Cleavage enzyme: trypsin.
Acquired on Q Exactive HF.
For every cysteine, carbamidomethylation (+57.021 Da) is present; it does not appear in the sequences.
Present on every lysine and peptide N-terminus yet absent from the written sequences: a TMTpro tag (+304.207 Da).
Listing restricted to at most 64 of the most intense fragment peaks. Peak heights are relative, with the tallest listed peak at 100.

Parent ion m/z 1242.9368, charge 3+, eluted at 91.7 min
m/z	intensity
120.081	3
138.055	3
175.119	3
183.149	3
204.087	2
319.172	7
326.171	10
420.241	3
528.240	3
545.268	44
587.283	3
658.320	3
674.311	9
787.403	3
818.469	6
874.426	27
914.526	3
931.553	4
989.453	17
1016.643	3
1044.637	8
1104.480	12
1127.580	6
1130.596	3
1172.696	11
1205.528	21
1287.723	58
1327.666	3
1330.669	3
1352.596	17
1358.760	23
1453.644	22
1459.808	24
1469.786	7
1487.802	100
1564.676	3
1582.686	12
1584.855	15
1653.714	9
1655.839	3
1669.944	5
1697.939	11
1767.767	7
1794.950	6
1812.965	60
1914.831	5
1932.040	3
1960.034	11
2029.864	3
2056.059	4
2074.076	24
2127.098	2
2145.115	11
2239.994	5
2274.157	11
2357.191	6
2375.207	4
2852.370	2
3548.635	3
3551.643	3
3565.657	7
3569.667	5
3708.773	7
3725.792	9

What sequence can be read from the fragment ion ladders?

The precursor's neutral mass is 3725.789 Da, given m/z 1242.9368 and charge 3+.

The y-ion series, read from the C-terminus, with a start of 19.018 (water plus a proton):
y1 175.119: +156.101 = R
y3 319.172: +144.053 = tentatively G + S, order unknown
y5 545.268: +226.096 = tentatively E + P, order unknown
y6 674.311: +129.043 = E
y8 874.426: +200.115 = tentatively L/I + S, or T + V, order unknown
y9 989.453: +115.027 = D
y10 1104.480: +115.027 = D
y11 1205.528: +101.048 = T
y12 1352.596: +147.068 = F
y13 1453.644: +101.048 = T
y14 1582.686: +129.042 = E
y15 1653.714: +71.028 = A
y16 1767.767: +114.053 = N
y17 1914.831: +147.064 = F
y18 2029.864: +115.033 = D
y20 2239.994: +210.130 = tentatively L/I + P, order unknown
From the final y ion to the full peptide (MH+): 1486.80 = a gap, not read here

b series from the N-terminal end, starting value H+ (1.007):
b1 420.241: +419.234 = D with the terminal +304.21
b ion 818.469: +398.228 = a gap, not read here
b ion 931.553: +113.084 = L/I
b ion 1044.637: +113.084 = L/I
b ion 1172.696: +128.059 = Q
b ion 1287.723: +115.027 = D
b ion 1358.760: +71.037 = A
b ion 1487.802: +129.042 = E
b ion 1584.855: +97.053 = P
b ion 1697.939: +113.084 = L/I
b ion 1812.965: +115.026 = D
b ion 1960.034: +147.069 = F
b ion 2074.076: +114.042 = N
b ion 2145.115: +71.039 = A
b ion 2274.157: +129.042 = E
b ion 2375.207: +101.050 = T

The steps fix D<gap 398.228>LLQDAEPLDFNAETFTDD<gap 200.115>E<gap 226.096><gap 144.053>R, where a mass stands for residues that they leave open. L = Leu or Ile.

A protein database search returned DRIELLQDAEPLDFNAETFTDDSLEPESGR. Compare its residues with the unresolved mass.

RIE weighs 398.228, for the gap of 398.228.
SL weighs 200.116, for the gap of 200.115.
PE weighs 226.095, for the gap of 226.096.
SG weighs 144.053, for the gap of 144.053.
The whole peptide comes to 3725.787 Da, against 3725.789 measured.

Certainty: 99%
Matched peaks: imm F 120.081 | y1 175.119 | y3 319.172 | int PLD 326.171 | b1 420.241 | y5-17 528.240 | y5 545.268 | int PLDFN 587.283 | int PLDFNA 658.320 | y6 674.311 | b4 818.469 | y8 874.426 | b5-17 914.526 | b5 931.553 | y9 989.453 | a6 1016.643 | b6 1044.637 | y10 1104.480 | b7 1172.696 | y11 1205.528 | b8 1287.723 | y12 1352.596 | b9 1358.760 | y13 1453.644 | a10 1459.808 | b10-18 1469.786 | b10 1487.802 | y14-18 1564.676 | y14 1582.686 | b11 1584.855 | y15 1653.714 | a12 1669.944 | b12 1697.939 | y16 1767.767 | b13-18 1794.950 | b13 1812.965 | y17 1914.831 | a14 1932.040 | b14 1960.034 | y18 2029.864 | b15-18 2056.059 | b15 2074.076 | b16-18 2127.098 | b16 2145.115 | y20 2239.994 | b17 2274.157 | b18-18 2357.191 | b18 2375.207